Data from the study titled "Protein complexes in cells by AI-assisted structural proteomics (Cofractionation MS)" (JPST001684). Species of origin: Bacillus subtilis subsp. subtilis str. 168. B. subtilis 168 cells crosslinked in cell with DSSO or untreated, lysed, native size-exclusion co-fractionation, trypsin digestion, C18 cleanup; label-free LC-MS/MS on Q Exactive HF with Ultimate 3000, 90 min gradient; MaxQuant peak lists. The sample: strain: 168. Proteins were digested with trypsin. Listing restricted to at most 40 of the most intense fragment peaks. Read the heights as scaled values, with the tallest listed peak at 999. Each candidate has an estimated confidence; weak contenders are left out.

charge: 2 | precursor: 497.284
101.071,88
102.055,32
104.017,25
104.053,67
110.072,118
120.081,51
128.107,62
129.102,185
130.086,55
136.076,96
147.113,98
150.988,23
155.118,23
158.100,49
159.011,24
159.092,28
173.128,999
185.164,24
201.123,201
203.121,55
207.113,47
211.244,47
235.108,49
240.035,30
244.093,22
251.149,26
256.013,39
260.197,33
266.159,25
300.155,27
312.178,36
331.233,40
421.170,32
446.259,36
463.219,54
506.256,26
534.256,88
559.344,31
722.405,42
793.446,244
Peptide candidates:
1. TVAYIDAIK (99%)
Chemical formula: C46H76N10O14; Matched intensity: 68%; Cleavages seen: 7 of 8; Source protein: NADPH-dependent reductase BacG (bacG, P39644); Protein positions: 114-122; Protein's organism: Bacillus subtilis; Neutral mass: 992.553 Da; Order taken from the database: T1-V2
Peak annotations: y1-H2O at 129.10, y1-NH3 at 130.09, imm(Y) at 136.08, y1 at 147.11, a2 at 173.13, b2 at 201.12, internal AY-CO at 207.11, internal AY at 235.11, y2 at 260.20, internal IDA at 300.16, y3 at 331.23, y4 at 446.26, internal AYID at 463.22, y5 at 559.34, y6 at 722.41, y7 at 793.45